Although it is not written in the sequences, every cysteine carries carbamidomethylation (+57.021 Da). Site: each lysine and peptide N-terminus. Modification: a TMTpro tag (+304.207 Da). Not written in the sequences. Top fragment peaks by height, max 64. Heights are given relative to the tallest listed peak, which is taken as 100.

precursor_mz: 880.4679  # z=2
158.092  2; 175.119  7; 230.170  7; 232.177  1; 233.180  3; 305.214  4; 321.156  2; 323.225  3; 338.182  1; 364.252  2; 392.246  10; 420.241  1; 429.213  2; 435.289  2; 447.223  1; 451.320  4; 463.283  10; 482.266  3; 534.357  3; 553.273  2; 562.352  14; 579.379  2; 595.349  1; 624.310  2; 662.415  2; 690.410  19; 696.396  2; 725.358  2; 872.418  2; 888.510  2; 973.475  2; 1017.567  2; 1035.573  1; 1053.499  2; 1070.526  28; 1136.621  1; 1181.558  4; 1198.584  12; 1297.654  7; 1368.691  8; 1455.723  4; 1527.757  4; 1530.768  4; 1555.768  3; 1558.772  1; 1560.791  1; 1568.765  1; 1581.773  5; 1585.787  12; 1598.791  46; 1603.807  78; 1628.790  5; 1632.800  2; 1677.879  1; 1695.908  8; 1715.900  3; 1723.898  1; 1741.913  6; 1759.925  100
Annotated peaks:
ion	m/z
y1-NH3	158.092
y1	175.119
whole tag	305.214
y2-NH3	321.156
y2	338.182
a1	364.252
b1	392.246
a2	435.289
int(PTFT)	447.223
b2	463.283
a3	534.357
y4	553.273
b3	562.352
y5	624.310
a4	662.415
b4	690.410
y6	725.358
y7	872.418
b6	888.510
y8	973.475
b7-H2O	1017.567
b7	1035.573
y9-NH3	1053.499
y9	1070.526
b8	1136.621
y10-NH3	1181.558
y10	1198.584
y11	1297.654
y12	1368.691
parent	1759.925
Candidates:
  SAVQPTFTASQYR | secure
Theoretical neutral mass: 1758.9225 Da
Intensity explained: 54%
Bond coverage: 11 of 12
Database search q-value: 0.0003
Source protein: E3 ubiquitin-protein ligase UBR4 (UBR4, A0A9F5IM08)
Organism: Python bivittatus
Precursor neutral mass: 1758.921 Da
Residues whose order the peaks leave open: S10-Q11

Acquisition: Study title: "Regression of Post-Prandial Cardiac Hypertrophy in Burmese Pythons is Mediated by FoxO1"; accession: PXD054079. Source species: Python bivittatus. Sample details: material: heart ventricle tissue; mixed: pooled feeding timepoints (TMT multiplex). For digestion, trypsin was used. Spectrometer: Q Exactive HF-X. Fragments with a clear isotope pattern were recalculated as singly charged ions.